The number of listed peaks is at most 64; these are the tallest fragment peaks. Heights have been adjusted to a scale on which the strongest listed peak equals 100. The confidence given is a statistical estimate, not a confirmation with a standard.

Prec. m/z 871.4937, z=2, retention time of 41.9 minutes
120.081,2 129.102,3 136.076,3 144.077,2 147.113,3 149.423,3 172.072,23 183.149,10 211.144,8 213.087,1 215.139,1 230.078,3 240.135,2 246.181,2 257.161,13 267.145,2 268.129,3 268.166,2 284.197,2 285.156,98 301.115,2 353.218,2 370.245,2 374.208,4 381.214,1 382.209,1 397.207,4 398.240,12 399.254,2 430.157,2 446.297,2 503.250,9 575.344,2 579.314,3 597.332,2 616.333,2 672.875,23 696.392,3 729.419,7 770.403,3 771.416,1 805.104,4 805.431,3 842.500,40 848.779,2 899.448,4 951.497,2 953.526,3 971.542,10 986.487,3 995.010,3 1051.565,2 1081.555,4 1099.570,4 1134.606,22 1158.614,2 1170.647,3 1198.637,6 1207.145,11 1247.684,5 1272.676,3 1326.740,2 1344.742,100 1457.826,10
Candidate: NGIIPIYEPGLESIVK
Estimated confidence: secure, 99%
Next best: n/a
Modified residues: none
Calculated monoisotopic mass: 1740.9662 Da
Mass error: +3.8 ppm
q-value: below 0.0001
Neutral mass: 1740.973 Da
Peaks accounted for:
  129.102 y1-H2O
  136.076 imm(Y)
  144.077 a2
  147.113 y1
  172.072 b2
  183.149 internal IP-CO
  211.144 internal IP
  246.181 y2
  257.161 a3
  267.145 b3-H2O
  268.129 b3-NH3
  268.166 internal PGL
  284.197 internal GII
  285.156 b3
  370.245 a4
  374.208 internal PIY
  381.214 b4-NH3
  397.207 internal EPGL
  398.240 b4
  446.297 y4
  503.250 internal PIYE
  575.344 y5
  672.875 y12 2+
  729.419 y13 2+
  842.500 y8
  953.526 y9-H2O
  971.542 y9
  1134.606 y10
  1247.684 y11
  1326.740 y12-H2O
  1344.742 y12
  1457.826 y13

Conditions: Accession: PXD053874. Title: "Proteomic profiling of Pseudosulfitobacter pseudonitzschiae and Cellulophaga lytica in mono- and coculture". The study's record names Cellulophaga lytica and Pseudosulfitobacter pseudonitzschiae. Sample details: material: cells from agar colonies; medium: RMAR agar (1.2% agar). Peptides were produced with trypsin as the protease. Fragmentation by HCD; spectra measured on Orbitrap Exploris 480.